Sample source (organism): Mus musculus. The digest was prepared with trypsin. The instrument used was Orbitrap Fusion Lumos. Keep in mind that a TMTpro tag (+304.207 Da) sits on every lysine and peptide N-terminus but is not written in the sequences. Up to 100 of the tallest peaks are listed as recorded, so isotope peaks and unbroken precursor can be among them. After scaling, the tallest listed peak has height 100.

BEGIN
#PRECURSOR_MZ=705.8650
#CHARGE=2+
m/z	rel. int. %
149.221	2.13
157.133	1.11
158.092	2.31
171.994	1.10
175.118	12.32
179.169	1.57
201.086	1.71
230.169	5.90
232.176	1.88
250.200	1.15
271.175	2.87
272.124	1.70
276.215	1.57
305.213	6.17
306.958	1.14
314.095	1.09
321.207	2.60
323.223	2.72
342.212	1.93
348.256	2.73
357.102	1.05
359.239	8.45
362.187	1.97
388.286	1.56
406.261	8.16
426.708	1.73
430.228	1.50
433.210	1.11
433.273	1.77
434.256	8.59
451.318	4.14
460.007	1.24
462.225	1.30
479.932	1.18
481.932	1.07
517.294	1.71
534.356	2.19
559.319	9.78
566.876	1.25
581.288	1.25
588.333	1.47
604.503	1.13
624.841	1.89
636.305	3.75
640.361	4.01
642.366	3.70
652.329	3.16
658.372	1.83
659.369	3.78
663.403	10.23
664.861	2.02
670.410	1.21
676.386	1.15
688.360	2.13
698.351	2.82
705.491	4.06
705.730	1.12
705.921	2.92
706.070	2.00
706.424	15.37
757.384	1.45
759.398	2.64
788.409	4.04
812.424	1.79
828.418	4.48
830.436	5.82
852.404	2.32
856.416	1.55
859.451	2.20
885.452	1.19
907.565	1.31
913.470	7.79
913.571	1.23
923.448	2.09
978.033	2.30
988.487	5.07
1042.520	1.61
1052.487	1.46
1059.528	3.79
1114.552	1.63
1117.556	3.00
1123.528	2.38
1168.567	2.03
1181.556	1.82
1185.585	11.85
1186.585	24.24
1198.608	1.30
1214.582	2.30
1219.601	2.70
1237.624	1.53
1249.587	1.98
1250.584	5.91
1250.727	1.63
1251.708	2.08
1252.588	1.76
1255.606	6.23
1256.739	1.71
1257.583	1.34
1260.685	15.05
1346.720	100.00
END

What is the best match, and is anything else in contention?
EM[Oxidation]AAEAEALR 99%

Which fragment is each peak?
175.12 y1, 359.24 y3, 559.32 y5, 688.36 y6, 759.40 y7, 830.44 y8, 434.26 b1, 581.29 b2, 652.33 b3, 852.40 b5, 923.45 b6, 1052.49 b7, 1123.53 b8, 158.09 y1-NH3, 271.18 y2-NH3, 342.21 y3-NH3, 812.42 y8-H2O, 913.47 y9-CH4SO, 517.29 b2-CH4SO, 588.33 b3-CH4SO, 659.37 b4-CH4SO, 788.41 b5-CH4SO, 859.45 b6-CH4SO, 988.49 b7-CH4SO, 1059.53 b8-CH4SO, 406.26 a1, 305.21 tag ion

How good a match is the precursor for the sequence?
Expected m/z 705.8645; deviation +0.7 ppm.

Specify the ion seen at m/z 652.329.
It is b3 at m/z 652.329: the first 3 residues (EMA), charge 1+.

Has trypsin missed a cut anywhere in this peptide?
Zero.

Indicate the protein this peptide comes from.
Bis(5'-adenosyl)-triphosphatase (Fhit, O89106), residues 136 to 145.